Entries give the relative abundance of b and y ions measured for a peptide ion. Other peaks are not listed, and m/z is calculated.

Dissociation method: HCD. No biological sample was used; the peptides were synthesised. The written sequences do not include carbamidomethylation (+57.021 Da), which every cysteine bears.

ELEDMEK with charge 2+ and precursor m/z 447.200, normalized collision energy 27
147.113 26 y1
243.134 6 b2
276.155 29 y2
326.136 2 y5++
382.678 5 y6++
407.196 36 y3
522.223 84 y4
651.265 100 y5
764.349 7 y6

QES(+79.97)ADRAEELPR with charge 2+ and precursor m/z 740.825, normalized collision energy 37
175.119 57 y1
272.172 65 y2
385.256 87 y3
435.743 100 y7++
493.257 13 y8++
514.298 51 y4
528.775 32 y9++
612.274 5 y10++
643.341 31 y5
714.378 65 y6
870.479 8 y7

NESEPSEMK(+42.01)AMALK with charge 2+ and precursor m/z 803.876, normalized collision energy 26
147.113 3 y1
244.093 36 b2
260.197 2 y2
331.125 7 b3
331.234 5 y3
460.167 8 b4
462.274 5 y4
533.312 3 y5
574.296 29 y10++
703.417 6 y6
834.458 7 y7
963.500 2 y8
1050.532 7 y9
1147.585 100 y10
1276.628 10 y11
1363.660 23 y12

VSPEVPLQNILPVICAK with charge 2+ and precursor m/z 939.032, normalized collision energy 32
147.113 4 y1
187.108 4 b2
218.150 6 y2
284.160 2 b3
378.181 28 y3
413.203 53 b4
491.265 16 y4
512.271 22 b5
578.331 2 y10++
590.333 2 y5
609.324 1 b6
683.400 29 y12++
687.386 100 y6
732.934 11 y13++
800.470 34 y7
845.982 10 y15++
850.467 2 b8
913.554 9 y8
1027.597 18 y9
1077.594 1 b10
1155.655 9 y10
1268.740 5 y11
1365.792 91 y12
1464.861 4 y13

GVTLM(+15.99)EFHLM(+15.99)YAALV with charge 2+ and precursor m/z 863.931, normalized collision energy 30
118.086 7 y1
157.097 17 b2
231.170 84 y2
258.145 40 b3
371.229 9 b4
522.763 15 b9++
596.280 100 b10++
647.307 9 b6
677.812 69 b11++
713.331 41 b12++
748.849 15 b13++
931.434 17 b8
1044.518 20 b9
1191.554 59 b10
1354.617 10 b11
1425.654 25 b12
1496.691 49 b13

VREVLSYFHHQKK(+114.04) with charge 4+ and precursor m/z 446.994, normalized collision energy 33
193.113 2 b3++
256.177 6 b2
261.156 17 y1
327.688 3 y4++
342.706 2 b6++
385.219 44 b3
389.251 9 y2
396.217 16 y5++
469.751 17 y6++
484.288 100 b4
517.309 6 y3
551.283 15 y7++
562.634 1 y12+++
594.799 50 y8++
597.372 27 b5
634.830 2 b10++
651.341 5 y9++
654.368 25 y4
684.404 10 b6
698.860 2 b11++
762.907 3 b12++
791.427 10 y5
847.467 6 b7
938.495 5 y6
994.536 4 b8
1131.595 3 b9

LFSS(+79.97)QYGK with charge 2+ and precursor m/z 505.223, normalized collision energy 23
147.113 10 y1
204.134 12 y2
261.160 66 b2
348.192 5 b3
367.198 6 y3
375.147 4 y6++
448.681 21 y7++
662.255 10 y5
749.287 100 y6
896.355 45 y7

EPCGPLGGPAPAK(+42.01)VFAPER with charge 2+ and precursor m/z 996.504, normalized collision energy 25
175.119 8 y1
387.133 2 b3
401.214 67 y3
444.155 2 b4
472.251 27 y4
528.795 3 y9++
564.314 2 y10++
612.840 2 y11++
619.320 34 y5
641.351 3 y12++
654.292 9 b6
669.862 2 y13++
711.313 7 b7
718.388 22 y6
768.334 12 b8
774.930 35 y15++
803.441 32 y16++
883.456 27 y17++
888.494 10 y7
931.983 16 y18++
936.424 10 b10
959.531 6 y8
1056.584 73 y9
1127.621 2 y10
1224.674 75 y11
1281.695 55 y12
1338.716 100 y13
1373.688 6 b14
1451.801 3 y14
1520.757 5 b15
1548.853 9 y15
1591.794 7 b16
1605.875 5 y16

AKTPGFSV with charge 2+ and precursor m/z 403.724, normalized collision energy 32
118.086 91 y1
200.139 47 b2
205.118 100 y2
301.187 21 b3
345.184 5 b7++
455.261 14 b5
506.261 28 y5
602.330 11 b6
607.309 10 y6
689.362 5 b7
735.404 6 y7

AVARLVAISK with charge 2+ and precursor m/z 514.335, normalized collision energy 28
147.113 34 y1
171.113 8 b2
234.145 75 y2
341.224 6 b7++
347.229 10 y3
397.766 2 b8++
398.251 3 b4
418.266 8 y4
429.282 3 y8++
441.282 4 b9++
478.816 2 y9++
511.335 3 b5
517.334 2 y5
610.404 18 b6
630.419 2 y6
681.441 62 b7
794.525 100 b8
857.557 8 y8
881.557 47 b9

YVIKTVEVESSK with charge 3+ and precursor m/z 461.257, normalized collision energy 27
147.113 6 y1
234.145 8 y2
263.139 38 b2
275.148 5 y5++
321.177 25 y3
376.223 1 b3
417.242 2 b7++
450.219 31 y4
503.774 58 y9++
549.288 35 y5
560.316 100 y10++
605.366 5 b5
609.851 45 y11++
678.330 24 y6
704.434 4 b6
777.399 15 y7
833.477 11 b7
878.447 65 y8
932.545 1 b8
1006.542 9 y9

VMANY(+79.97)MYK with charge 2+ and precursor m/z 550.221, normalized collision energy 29
147.113 6 y1
231.116 18 b2
302.153 3 b3
310.176 3 y2
435.167 3 y6++
441.217 4 y3
500.687 6 y7++
684.246 8 y4
798.289 20 y5
869.326 100 y6
1000.367 28 y7

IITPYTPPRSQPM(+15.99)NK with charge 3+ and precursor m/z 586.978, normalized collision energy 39
131.081 3 y2++
147.113 36 y1
227.175 100 b2
261.156 34 y2
328.223 17 b3
487.248 12 y8++
505.244 22 y4
535.774 67 y9++
586.298 41 y10++
667.830 12 y11++
716.356 9 y12++
720.334 3 y6
766.880 3 y13++
876.436 5 y7
883.492 5 b8
973.488 14 y8
1070.541 55 y9
1171.589 15 y10
1334.652 8 y11